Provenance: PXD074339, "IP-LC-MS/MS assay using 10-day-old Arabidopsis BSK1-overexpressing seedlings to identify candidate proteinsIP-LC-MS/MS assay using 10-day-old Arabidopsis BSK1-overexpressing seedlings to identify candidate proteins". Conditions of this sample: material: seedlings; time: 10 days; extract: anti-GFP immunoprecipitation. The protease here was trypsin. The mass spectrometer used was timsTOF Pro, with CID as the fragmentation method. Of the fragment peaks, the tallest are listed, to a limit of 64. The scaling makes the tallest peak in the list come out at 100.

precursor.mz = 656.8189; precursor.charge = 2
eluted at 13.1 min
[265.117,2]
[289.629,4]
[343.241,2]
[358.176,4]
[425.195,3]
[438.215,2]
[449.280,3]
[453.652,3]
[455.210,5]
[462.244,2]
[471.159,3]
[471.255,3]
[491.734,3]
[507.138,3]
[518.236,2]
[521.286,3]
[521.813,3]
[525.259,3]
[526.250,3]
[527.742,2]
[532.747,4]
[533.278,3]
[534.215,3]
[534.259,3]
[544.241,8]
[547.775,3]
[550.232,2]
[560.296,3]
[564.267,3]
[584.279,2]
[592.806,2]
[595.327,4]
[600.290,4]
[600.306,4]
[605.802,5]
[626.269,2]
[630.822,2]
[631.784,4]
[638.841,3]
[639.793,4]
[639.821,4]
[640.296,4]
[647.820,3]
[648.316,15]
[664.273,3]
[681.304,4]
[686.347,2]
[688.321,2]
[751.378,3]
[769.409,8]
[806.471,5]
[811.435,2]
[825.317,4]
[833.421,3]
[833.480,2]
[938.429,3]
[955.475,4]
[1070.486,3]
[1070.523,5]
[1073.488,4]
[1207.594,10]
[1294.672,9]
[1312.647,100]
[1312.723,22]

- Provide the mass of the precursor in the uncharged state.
  From (m/z − 1.00728) × 2 we get 1311.623 Da.

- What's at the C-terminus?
  Lysine (K).

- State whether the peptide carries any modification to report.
  None.

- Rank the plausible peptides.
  {"NKDADHVEWAK": "99%"}

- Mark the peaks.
  358.176: b3
455.210: b8(2+)
533.278: y4
544.241: b5
647.820: prec-H2O(2+)
648.316: prec-NH3(2+)
664.273: b6-NH3
681.304: b6
769.409: y6
955.475: y8
1312.647: prec

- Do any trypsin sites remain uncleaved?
  Cleavage was missed after K2, for a total of 1.

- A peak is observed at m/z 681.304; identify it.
  Ion b6 is the peak at m/z 681.304: the first 6 residues (NKDADH), charge 1+.

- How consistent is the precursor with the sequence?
  The theoretical m/z is 656.8177, which gives an error of +1.9 ppm.